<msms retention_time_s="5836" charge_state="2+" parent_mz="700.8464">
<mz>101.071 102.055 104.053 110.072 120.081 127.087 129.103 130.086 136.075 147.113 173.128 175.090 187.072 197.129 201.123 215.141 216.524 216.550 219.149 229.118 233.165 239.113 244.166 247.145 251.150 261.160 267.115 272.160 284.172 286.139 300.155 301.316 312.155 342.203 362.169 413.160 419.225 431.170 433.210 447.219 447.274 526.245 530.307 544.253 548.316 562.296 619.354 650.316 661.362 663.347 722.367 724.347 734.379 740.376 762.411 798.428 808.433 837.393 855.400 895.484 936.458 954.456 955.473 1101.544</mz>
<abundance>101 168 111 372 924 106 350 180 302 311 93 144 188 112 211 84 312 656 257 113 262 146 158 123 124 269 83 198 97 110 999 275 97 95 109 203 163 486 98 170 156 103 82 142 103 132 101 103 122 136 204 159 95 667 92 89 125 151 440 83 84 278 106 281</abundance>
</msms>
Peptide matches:
  ADIFVDPVLHTAC - 0.99
Modifications: none
Elemental formula: C63H97N15O19S
Precursor mass error: -1.7 ppm
Share of listed intensity explained: 61%
Bond coverage: 7 of 12
Species: Mus musculus
Neutral mass: 1399.678 Da
Stretches of unproven order: A1-D2, P7-V8, H10-C13
Fragment matches: 431.170 y4, 544.253 y5, 740.376 y7, 855.400 y8, 954.456 y9, 1101.544 y10, 187.072 b2, 300.155 b3, 447.219 b4, 413.160 y4-H2O, 526.245 y5-H2O, 722.367 y7-H2O, 837.393 y8-H2O, 936.458 y9-H2O, 272.160 a3, 419.225 a4, 197.129 internal PV, 201.123 internal DI-CO, 219.149 internal FV-CO, 229.118 internal DI, 233.165 internal IF-CO, 239.113 internal HT, 247.145 internal FV, 251.150 internal LH, 261.160 internal IF, 312.155 internal VDP, 362.169 internal FVD, 447.274 internal PVLH, 548.316 internal PVLHT, 619.354 internal PVLHTA, 110.072 imm H, 120.081 imm F

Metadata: Taxonomy: Mus musculus. Sample details: strain: C57BL/10J; extract: SDS lysate, MED FASP LysC and trypsin digest. Digest: trypsin. Fragment spectra were generated by HCD and measured on Q Exactive HF.